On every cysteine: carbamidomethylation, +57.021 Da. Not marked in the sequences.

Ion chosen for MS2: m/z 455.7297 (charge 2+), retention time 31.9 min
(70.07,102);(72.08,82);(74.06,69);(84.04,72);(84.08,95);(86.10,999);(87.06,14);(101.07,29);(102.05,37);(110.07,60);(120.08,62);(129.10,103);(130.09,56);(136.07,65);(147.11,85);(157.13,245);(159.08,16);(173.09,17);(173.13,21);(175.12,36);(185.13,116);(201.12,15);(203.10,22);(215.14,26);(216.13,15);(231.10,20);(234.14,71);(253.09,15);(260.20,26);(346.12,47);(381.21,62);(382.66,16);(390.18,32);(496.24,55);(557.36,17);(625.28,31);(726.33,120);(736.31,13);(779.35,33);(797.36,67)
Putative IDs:
* LATEDFSK (firm, 99%)
Modifications: none; Elemental formula: C40H63N9O15; Theoretical neutral mass: 909.4444 Da; Error: +0.5 ppm; Backbone bonds with an ion: 7 of 7; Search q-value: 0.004; Protein match: Neoverrucotoxin subunit alpha-like (LOC115571474, A0A671Y607); Protein positions: 543-550; Measured neutral mass: 909.445 Da; Residues the ladder does not order: none
Assigned peaks: immonium L/I (86.10), a2 (157.13), y6 (726.33), b2 (185.13), y1-H2O (129.10), immonium K-NH3 (84.08), y1 (147.11), immonium E-H2O (84.04), y2 (234.14), immonium T (74.06), y7 (797.36), immonium F (120.08), y3 (381.21), y1-NH3 (130.09), y4 (496.24), TED internal (346.12), immonium E (102.05), y7-H2O (779.35), y7-H2O 2+ (390.18), y5 (625.28), TE-CO internal (203.10), TE internal (231.10), AT internal (173.09), y2-H2O (216.13)

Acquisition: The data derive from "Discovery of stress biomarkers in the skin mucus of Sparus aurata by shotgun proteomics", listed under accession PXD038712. The sample was prepared from Sparus aurata. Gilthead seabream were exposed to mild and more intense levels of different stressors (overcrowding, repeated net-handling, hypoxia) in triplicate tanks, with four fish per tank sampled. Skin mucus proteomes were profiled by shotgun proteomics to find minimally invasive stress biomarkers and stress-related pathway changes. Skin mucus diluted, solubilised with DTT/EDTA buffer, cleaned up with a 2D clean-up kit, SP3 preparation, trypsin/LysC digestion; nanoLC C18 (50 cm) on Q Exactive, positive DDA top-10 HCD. Recorded for this sample: material: skin mucus; treatment: repeated net-handling. For digestion, trypsin was used. For these measurements the instrument was Q Exactive.